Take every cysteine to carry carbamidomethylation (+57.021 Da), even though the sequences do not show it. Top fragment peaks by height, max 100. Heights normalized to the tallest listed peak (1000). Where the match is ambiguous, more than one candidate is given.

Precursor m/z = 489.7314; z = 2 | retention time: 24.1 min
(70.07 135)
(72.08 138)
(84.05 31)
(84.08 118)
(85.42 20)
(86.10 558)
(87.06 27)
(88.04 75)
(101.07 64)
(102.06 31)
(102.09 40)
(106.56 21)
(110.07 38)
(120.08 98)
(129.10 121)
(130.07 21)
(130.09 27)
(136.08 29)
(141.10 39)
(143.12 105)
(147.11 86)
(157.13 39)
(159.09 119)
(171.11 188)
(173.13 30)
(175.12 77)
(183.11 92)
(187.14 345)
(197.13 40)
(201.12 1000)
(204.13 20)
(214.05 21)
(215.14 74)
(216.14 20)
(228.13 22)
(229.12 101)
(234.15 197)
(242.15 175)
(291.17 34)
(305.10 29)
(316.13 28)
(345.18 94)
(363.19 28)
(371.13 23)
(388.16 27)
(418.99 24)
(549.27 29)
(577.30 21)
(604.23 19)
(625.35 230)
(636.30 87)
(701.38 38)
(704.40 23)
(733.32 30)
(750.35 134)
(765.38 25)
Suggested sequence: DLNSWESK
Estimated confidence: secure, 99%
Modified residues: none
Molecular formula: C42H63N11O16
Calculated mass: 977.4454 Da
Mass error: +2.9 ppm
Share of listed intensity explained: 56%
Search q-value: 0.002
From protein: Uncharacterized protein (SMACR_09109, A0A8S8ZIB2)
Organism: Sordaria macrospora
Precursor neutral mass: 977.448 Da
Order not fixed by the main ion series: D1-L2
Ion assignments: 147.11 [y1+], 234.15 [y2+], 363.19 [y3+], 549.27 [y4+], 636.30 [y5+], 750.35 [y6+], 229.12 [b2+], 129.10 [y1-H2O+], 130.09 [y1-NH3+], 216.14 [y2-H2O+], 345.18 [y3-H2O+], 733.32 [y6-NH3+], 88.04 [a1+], 201.12 [a2+], 228.13 [internal LN], 316.13 [internal WE], 388.16 [internal NSW], 84.05 [immonium E-H2O], 84.08 [immonium K-NH3], 86.10 [immonium L/I], 87.06 [immonium N], 102.06 [immonium E], 159.09 [immonium W]

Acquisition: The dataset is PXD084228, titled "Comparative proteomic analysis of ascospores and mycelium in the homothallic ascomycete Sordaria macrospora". Material from Sordaria macrospora was analysed. Enzyme: trypsin. MS/MS on Q Exactive HF, fragmentation by HCD.